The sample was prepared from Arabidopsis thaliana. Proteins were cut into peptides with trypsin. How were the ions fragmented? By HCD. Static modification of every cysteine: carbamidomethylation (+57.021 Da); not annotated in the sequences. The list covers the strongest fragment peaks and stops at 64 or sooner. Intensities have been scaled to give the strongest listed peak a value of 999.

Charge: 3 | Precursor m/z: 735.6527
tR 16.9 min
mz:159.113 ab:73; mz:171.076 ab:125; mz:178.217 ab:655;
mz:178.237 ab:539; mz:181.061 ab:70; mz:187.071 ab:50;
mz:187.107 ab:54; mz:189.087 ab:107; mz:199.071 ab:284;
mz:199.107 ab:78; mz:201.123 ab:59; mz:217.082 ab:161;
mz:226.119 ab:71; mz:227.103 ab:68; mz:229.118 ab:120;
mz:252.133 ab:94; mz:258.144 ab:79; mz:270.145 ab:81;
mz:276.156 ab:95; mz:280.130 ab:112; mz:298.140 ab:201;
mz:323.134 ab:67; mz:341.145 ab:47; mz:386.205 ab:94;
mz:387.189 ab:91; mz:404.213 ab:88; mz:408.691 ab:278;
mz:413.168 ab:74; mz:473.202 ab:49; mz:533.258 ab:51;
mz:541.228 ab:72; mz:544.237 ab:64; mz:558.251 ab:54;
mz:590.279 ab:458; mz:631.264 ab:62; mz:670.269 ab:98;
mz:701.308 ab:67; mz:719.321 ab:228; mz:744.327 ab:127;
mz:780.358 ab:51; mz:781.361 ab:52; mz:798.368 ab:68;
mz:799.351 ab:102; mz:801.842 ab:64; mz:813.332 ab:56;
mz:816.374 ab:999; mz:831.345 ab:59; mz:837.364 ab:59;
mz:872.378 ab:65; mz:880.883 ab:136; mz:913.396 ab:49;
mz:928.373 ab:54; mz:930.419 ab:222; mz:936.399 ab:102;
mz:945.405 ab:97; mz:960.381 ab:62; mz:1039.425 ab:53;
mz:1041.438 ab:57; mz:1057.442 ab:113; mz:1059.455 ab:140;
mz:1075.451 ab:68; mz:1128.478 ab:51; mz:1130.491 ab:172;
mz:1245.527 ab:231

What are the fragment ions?
276.156 = y2+, 404.213 = y3+, 533.258 = y4+, 590.279 = y5+, 719.321 = y6+, 816.374 = y7+, 408.691 = y7++, 930.419 = y8+, 1059.455 = y9+, 1130.491 = y10+, 1245.527 = y11+, 744.327 = y13++, 801.842 = y14++, 837.364 = y15++, 880.883 = y16++, 945.405 = y17++, 217.082 = b2+, 1075.451 = b10+, 258.144 = y2-H2O+, 386.205 = y3-H2O+, 387.189 = y3-NH3+, 701.308 = y6-H2O+, 798.368 = y7-H2O+, 799.351 = y7-NH3+, 913.396 = y8-NH3+, 1041.438 = y9-H2O+, 872.378 = y16-NH3++, 936.399 = y17-H2O++, 199.071 = b2-H2O+, 298.140 = b3-H2O+, 1057.442 = b10-H2O+, 1128.478 = b11-H2O+, 189.087 = a2+, 159.113 = int SV-CO, 187.071 = int AD, 187.107 = int SV, 199.107 = int PE-CO, 201.123 = int VE-CO, 227.103 = int PE, 229.118 = int VE, 323.134 = int ENP-H2O, 341.145 = int ENP, 413.168 = int PEGE, 473.202 = int DNKD, 541.228 = int PEGEQ, 670.269 = int PEGEQE

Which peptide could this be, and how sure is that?
ESVESADNKDAENPEGEQEK
P(correct): 0.99
Lower-ranked matches: nothing close

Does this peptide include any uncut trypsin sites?
Yes, 1: after K9.

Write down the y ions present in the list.
y2, y3, y4, y5, y6, y7, y8, y9, y10, y11, y13, y14, y15, y16 and y17.